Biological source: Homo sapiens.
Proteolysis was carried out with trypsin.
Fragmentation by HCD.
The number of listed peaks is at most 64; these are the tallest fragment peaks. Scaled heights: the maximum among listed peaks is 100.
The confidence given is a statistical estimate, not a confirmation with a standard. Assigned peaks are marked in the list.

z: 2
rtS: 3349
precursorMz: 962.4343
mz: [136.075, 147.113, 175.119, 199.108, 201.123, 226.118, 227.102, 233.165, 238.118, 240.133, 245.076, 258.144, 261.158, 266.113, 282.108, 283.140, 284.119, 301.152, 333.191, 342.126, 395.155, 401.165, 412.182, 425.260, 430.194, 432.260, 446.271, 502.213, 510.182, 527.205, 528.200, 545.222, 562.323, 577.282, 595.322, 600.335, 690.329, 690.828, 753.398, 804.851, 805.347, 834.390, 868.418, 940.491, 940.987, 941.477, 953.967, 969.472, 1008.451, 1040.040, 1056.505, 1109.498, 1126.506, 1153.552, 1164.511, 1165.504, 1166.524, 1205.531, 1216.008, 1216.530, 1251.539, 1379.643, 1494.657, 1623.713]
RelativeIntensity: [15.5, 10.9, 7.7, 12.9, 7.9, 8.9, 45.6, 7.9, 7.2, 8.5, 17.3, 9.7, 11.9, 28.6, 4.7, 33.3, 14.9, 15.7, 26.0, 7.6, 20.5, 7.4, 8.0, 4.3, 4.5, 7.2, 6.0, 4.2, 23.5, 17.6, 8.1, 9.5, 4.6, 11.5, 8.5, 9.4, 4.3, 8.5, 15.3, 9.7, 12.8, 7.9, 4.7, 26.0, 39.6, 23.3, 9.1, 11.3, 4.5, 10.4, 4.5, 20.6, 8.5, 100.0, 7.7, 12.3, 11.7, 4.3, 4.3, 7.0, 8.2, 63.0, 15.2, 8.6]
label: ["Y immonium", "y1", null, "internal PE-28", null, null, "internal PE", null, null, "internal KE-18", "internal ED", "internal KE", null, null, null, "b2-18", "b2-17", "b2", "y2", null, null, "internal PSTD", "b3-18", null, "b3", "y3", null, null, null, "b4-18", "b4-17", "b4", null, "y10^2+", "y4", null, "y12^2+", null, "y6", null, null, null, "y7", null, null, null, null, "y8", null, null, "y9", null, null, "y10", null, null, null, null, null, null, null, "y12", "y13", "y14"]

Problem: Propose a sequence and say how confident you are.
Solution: (+43.01)-EKEDPEPSTDGTYVWK
Confidence: confident